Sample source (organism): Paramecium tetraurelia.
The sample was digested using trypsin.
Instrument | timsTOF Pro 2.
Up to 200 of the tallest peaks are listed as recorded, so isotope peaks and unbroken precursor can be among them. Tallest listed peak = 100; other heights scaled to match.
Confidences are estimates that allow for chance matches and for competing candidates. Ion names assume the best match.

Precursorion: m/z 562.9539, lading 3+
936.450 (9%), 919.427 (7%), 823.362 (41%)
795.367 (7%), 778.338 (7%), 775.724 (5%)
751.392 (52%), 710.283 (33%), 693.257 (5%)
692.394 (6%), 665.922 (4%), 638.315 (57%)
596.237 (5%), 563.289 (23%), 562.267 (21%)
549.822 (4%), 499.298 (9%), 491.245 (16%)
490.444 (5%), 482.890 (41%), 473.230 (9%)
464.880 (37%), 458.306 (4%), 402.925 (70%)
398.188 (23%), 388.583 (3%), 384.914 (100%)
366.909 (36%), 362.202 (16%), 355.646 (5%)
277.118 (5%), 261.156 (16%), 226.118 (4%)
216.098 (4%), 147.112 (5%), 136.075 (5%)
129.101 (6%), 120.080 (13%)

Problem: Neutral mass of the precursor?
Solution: That works out to 1685.840 Da: (m/z − 1.00728) × 3.

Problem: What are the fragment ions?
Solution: 147.112 [y1]; 261.156 [y2]; 362.202 [y3]; 491.245 [y4]; 638.315 [y5]; 751.392 [y6]; 216.098 [b2]; 596.237 [b5]; 710.283 [b6]; 355.646 [b6++]; 823.362 [b7]; 936.450 [b8]; 129.101 [y1-H2O]; 473.230 [y4-H2O]; 693.257 [b6-NH3]; 919.427 [b8-NH3]; 795.367 [a7]; 277.118 [int(FE)]; 120.080 [Imm-F]

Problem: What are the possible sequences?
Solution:
#1 SQEHNNLLIFETNK (confidence 99%)

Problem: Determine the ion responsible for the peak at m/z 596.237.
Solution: mz=596.237; ion=b5; description=the first 5 residues (SQEHN), charge 1+

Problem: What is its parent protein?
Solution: Uncharacterized protein (GSPATT00001876001, A0D718), residues 538 to 551.

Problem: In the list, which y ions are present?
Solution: y1, y2, y3, y4, y5 and y6.

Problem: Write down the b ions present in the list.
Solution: b2, b5, b6, b7 and b8.